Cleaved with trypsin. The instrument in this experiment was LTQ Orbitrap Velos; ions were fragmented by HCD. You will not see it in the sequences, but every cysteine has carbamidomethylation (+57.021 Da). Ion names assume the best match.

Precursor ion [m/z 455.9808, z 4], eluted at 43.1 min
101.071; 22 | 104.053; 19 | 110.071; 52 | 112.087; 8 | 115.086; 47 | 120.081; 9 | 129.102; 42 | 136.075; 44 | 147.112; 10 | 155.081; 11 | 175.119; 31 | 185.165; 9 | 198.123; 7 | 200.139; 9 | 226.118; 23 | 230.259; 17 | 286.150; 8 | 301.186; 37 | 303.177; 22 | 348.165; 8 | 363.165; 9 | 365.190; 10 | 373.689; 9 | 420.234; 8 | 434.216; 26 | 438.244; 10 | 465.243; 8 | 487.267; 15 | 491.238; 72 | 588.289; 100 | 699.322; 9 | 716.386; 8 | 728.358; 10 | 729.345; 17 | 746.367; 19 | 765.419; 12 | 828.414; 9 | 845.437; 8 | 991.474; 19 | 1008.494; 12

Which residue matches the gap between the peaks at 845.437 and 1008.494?
The two peaks differ by 163.057; this matches tyrosine (Y), residue mass 163.063.

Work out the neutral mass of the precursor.
That works out to 1819.894 Da: (m/z − 1.00728) × 4.

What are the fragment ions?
{"y(1) +R": 175.119, "y(2) +Q": 303.177, "y(3) +M": 434.216, "y(4) +G": 491.238, "y(5) +P": 588.289, "b(3) +QVH": 365.190, "b(6) +PFH": 746.367, "b(6)^2+": 373.689, "b(7) +V": 845.437, "b(8) +Y": 1008.494, "y(2)-17": 286.150, "y(6)-17": 699.322, "b(3)-17": 348.165, "b(6)-18": 728.358, "b(6)-17": 729.345, "b(7)-17": 828.414, "b(8)-17": 991.474, "a(1)": 101.071, "a(2)": 200.139, "int. PG": 155.081, "int. PQ-28": 198.123, "int. PQ": 226.118, "immonium M": 104.053, "immonium H": 110.071, "immonium R-17": 112.087, "immonium F": 120.081, "immonium Y": 136.075}

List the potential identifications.
QVHPFHVYPQPGMQR (99%)
Probable co-eluting peptide: KQMVIDVLHPGK, 3+, precursor 455.60. Ions: y(1) 147.112, y(3) 301.186, y(4) 438.244, b(4) 487.267, y(7) 765.419